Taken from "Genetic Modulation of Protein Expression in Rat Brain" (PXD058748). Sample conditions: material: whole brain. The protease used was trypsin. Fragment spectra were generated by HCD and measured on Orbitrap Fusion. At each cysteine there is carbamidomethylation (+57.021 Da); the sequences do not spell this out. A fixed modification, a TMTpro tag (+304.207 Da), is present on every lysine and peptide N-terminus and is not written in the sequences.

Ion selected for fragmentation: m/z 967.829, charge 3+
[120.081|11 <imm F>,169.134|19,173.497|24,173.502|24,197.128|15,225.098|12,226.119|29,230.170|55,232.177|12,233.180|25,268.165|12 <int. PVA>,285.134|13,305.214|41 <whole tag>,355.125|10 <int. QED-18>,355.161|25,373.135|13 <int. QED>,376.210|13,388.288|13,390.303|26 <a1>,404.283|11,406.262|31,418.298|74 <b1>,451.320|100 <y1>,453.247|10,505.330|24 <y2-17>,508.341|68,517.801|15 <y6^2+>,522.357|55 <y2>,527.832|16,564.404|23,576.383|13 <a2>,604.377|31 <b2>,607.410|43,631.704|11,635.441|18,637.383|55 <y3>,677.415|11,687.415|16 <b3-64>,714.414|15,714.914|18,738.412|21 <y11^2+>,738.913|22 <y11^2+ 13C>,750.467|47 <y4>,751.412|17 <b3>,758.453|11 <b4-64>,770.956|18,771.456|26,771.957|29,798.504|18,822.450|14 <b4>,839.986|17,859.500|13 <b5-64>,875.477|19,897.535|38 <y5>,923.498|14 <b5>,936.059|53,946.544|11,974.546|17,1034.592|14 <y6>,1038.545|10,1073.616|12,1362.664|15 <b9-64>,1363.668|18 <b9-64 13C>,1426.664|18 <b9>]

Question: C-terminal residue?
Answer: Lysine, written K.

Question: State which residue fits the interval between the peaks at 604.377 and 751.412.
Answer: gap=147.035; residue=methionine (M) with oxidation; residue mass=147.035

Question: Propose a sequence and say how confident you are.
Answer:
#1 LWM(ox)ATMQEDPVASSHFIDAK, secure, 99%

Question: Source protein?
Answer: Glutathione S-transferase omega-1 (Gsto1, Q9Z339), residues 201 to 220.

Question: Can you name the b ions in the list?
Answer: b1, b2, b3, b4, b5 and b9.

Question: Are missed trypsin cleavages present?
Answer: No.

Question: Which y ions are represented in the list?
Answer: y1, y2, y3, y4, y5, y6 and y11.